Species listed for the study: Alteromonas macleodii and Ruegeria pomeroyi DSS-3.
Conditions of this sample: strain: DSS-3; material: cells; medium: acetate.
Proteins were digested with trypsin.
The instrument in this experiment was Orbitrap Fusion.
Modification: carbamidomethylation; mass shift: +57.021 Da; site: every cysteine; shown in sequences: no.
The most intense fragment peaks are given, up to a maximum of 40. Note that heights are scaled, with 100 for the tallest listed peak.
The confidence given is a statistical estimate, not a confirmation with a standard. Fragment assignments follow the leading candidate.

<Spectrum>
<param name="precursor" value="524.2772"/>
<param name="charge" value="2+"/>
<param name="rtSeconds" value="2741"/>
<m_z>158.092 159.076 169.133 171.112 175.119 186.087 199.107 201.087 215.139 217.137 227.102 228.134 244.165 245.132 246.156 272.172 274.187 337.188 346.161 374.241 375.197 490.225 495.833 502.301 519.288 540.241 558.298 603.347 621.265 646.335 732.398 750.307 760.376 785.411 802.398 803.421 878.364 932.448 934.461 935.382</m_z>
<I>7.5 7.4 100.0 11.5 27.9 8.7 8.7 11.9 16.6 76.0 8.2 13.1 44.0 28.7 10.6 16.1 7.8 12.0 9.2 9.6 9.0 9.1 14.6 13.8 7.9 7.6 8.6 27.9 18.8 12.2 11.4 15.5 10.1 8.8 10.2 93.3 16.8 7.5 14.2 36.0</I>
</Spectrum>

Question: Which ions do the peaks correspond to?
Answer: int(GAG) (186.09); a2 (217.14); b2 (245.13); y4 (374.24); y6 (502.30); y7 (603.35); y8 (732.40); y9-H2O (785.41); y9 (803.42); y10 (934.46)

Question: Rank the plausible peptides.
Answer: LMAETGAGAVK (confidence 0.99)
Probably mixed in: LGGAEMDEAR, charge 2, m/z 524.74; its peaks: b2 (171.11); y1 (175.12); b3 (228.13); y2 (246.16); y3 (375.20); y4 (490.23); y5 (621.27); y6 (750.31); y8 (878.36)